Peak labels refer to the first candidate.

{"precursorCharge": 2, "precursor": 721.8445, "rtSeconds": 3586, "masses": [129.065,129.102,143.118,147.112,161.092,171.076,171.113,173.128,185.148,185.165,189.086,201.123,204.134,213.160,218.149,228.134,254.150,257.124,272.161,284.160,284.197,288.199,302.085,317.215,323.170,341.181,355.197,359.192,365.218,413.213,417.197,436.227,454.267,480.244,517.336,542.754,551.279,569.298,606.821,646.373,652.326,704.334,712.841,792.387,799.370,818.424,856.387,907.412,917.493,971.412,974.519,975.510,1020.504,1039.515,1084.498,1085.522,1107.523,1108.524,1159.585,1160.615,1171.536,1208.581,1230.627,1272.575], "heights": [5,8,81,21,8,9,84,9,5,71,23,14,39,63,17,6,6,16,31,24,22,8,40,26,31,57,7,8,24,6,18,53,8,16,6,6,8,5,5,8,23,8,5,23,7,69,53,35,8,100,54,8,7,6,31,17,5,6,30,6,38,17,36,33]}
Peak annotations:
129.102 y1-18
143.118 a2
147.112 y1
161.092 internal TS-28
171.076 internal TS-18
171.113 b2
189.086 internal TS
201.123 y2-17
218.149 y2
254.150 b3-18
272.161 b3
341.181 b4-18
359.192 b4
365.218 y3
417.197 internal TSID
454.267 b5-18
480.244 y4
542.754 y10^2
551.279 y5
569.298 b6-18
652.326 y6
712.841 prec-18^2
792.387 y8-64
799.370 y7
856.387 y8
907.412 y9-64
971.412 y9
1020.504 y10-64
1084.498 y10
1107.523 y11-64
1108.524 y11-64 iso1
1171.536 y11
1208.581 y12-64
1272.575 y12
Putative peptide: AVTSIDGM(ox)TADFAK, probability 99%
Calculated mass: 1441.6759 Da
Precursor error: -1.0 ppm
Share of listed intensity explained: 55%
Bond coverage: 12 of 13
Observed mass: 1441.674 Da
Stretches of unproven order: A1-V2
Further peaks fit a co-eluting peptide: LVAGQGVGDETVIGK (2+), giving y2 204.134, b2 213.160, b3 284.197, y3 317.215, y5 517.336, y6 646.373, y8 818.424, y9 917.493, y10 974.519, y13 1230.627

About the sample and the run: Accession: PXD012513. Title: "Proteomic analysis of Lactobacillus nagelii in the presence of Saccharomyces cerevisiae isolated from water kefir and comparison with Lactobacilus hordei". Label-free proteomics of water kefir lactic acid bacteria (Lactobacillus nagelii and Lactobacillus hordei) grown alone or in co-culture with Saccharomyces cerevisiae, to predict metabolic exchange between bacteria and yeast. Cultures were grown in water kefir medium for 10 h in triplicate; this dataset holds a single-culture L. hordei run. Recorded for this sample: organism: Liquorilactobacillus hordei; strain: TMW 1.1822; material: whole culture cells; treatment: none (single culture); time: 10 hour; medium: water kefir medium. Enzyme: trypsin. Run on Q Exactive HF, fragmented with HCD.